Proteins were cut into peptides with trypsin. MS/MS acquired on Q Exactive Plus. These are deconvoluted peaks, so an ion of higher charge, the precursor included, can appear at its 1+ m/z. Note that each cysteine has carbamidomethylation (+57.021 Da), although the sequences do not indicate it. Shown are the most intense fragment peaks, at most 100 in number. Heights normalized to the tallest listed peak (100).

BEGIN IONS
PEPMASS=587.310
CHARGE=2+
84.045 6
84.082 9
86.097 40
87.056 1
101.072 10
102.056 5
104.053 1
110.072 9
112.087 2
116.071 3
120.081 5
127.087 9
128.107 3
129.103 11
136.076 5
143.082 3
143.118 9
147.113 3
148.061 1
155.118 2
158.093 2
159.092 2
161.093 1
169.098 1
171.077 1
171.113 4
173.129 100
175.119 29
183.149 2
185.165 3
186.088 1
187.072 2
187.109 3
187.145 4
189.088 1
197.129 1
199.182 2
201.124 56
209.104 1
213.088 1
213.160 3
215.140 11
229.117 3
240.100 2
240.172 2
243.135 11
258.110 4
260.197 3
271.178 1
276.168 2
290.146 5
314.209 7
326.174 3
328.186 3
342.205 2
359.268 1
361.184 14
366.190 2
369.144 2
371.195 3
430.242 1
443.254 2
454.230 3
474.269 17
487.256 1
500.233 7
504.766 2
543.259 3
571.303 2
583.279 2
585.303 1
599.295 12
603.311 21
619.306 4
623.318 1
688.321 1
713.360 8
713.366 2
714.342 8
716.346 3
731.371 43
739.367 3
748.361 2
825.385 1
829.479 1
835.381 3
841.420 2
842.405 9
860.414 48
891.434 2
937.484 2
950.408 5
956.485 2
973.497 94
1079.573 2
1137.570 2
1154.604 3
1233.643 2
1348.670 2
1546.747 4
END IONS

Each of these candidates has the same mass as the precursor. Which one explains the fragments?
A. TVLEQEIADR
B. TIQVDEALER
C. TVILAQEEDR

A (TVLEQEIADR).

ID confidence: 99%
Peak assignments:
* 84.045 = E-18 immonium
* 86.097 = L/I immonium
* 101.072 = Q immonium
* 102.056 = E immonium
* 112.087 = R-17 immonium
* 158.093 = y1-17
* 173.129 = a2
* 175.119 = y1
* 185.165 = int VL-28
* 187.072 = int AD
* 201.124 = b2
* 213.160 = int VL
* 215.140 = int LE-28
* 240.100 = int EQ-18
* 243.135 = int LE
* 258.110 = int EQ
* 290.146 = y2
* 314.209 = b3
* 342.205 = int VLE
* 361.184 = y3
* 366.190 = y6(2+)
* 371.195 = int LEQ
* 443.254 = b4
* 474.269 = y4
* 487.256 = y8(2+)
* 585.303 = y5-18
* 603.311 = y5
* 713.360 = y6-18
* 714.342 = y6-17
* 731.371 = y6
* 842.405 = y7-18
* 860.414 = y7
* 973.497 = y8